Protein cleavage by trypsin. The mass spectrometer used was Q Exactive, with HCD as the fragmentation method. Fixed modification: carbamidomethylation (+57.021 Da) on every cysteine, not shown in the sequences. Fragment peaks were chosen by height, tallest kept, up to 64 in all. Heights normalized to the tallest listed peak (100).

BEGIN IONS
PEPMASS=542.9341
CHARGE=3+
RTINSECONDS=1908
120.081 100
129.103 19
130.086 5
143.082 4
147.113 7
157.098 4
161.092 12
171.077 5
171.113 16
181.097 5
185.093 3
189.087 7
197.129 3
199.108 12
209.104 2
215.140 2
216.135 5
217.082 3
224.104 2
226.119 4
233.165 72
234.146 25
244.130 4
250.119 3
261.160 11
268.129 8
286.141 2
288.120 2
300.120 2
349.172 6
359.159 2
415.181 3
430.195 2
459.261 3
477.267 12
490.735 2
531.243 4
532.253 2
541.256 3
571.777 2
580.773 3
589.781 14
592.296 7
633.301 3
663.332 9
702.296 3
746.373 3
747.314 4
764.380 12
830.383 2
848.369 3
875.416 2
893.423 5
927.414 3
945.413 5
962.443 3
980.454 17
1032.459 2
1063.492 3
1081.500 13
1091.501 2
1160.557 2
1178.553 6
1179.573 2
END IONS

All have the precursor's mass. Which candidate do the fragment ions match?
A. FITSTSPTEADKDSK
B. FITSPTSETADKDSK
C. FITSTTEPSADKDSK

Choice B (FITSPTSETADKDSK).

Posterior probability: 99%
Interpreted peaks:
| m/z | ion |
|---|---|
| 120.081 | imm(F) |
| 233.165 | a2 |
| 234.146 | y2 |
| 129.103 | y1-H2O |
| 980.454 | y9 |
| 171.113 | internal-PT-CO |
| 589.781 | y11++ |
| 1081.500 | y10 |
| 199.108 | internal-PT |
| 764.380 | y7 |
| 477.267 | y4 |
| 161.092 | internal-TS-CO |
| 261.160 | b2 |
| 663.332 | y6 |
| 268.129 | internal-TSP-H2O |
| 189.087 | internal-TS |
| 592.296 | y5 |
| 147.113 | y1 |
| 1178.553 | y11 |
| 349.172 | y3 |
| 893.423 | y8 |
| 171.077 | internal-TS-H2O |
| 130.086 | y1-NH3 |
| 181.097 | internal-PT-H2O |
| 216.135 | y2-H2O |
| 244.130 | internal-DK |
| 157.098 | internal-SP-CO |
| 962.443 | y9-H2O |
| 415.181 | internal-PTSE |
| 1063.492 | y10-H2O |
| 185.093 | internal-SP |
| 580.773 | y11-H2O++ |
| 217.082 | internal-SE |
| 633.301 | y12++ |
| 746.373 | y7-H2O |
| 541.256 | y10++ |
| 459.261 | y4-H2O |
| 197.129 | internal-IT-H2O |
| 286.141 | internal-TSP |
| 430.195 | internal-ADKD |
| 875.416 | y8-H2O |
| 288.120 | internal-TAD |
| 490.735 | y9++ |
| 215.140 | internal-IT |
| 532.253 | y10-H2O++ |
| 359.159 | internal-DKD |